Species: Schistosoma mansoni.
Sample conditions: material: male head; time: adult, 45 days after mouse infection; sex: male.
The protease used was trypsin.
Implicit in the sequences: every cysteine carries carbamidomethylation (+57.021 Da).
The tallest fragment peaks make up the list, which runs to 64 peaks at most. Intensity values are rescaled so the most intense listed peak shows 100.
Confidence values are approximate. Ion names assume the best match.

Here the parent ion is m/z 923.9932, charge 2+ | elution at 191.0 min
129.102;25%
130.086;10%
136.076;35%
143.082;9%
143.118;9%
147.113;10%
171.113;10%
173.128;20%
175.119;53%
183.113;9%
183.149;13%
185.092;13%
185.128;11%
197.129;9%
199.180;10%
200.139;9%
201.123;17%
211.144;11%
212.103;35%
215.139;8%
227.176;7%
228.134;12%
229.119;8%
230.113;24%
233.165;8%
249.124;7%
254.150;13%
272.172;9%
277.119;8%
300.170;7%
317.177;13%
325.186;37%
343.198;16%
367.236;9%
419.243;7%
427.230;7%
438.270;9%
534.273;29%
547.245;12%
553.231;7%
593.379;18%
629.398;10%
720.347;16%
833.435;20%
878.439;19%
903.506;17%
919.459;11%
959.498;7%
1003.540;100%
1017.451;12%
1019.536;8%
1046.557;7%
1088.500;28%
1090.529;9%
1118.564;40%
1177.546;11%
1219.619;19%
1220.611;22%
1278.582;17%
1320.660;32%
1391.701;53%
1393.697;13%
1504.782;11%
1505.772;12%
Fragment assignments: 143.082 b2; 143.118 internal GI-CO; 171.113 internal GI; 173.128 internal SI-CO; 175.119 y1; 183.113 internal SI-H2O; 185.128 internal IA; 199.180 internal II-CO; 201.123 internal SI; 212.103 b3-H2O; 227.176 internal II; 230.113 b3; 300.170 internal LW; 325.186 b4-H2O; 343.198 b4; 438.270 b5-H2O; 534.273 y4; 720.347 y5; 833.435 y6; 1003.540 y8; 1118.564 y9; 1219.619 y10; 1320.660 y11; 1391.701 y12; 1504.782 y13
Proposed sequence: AASIIATTN(deam)GILWLMDR 0.99
PTMs: deamidation on N9
Formula: C82H135N21O25S
Calculated monoisotopic mass: 1845.9659 Da
Explained intensity: 56%
Measured neutral mass: 1845.972 Da
Order taken from the database: G10-I11, L14-D16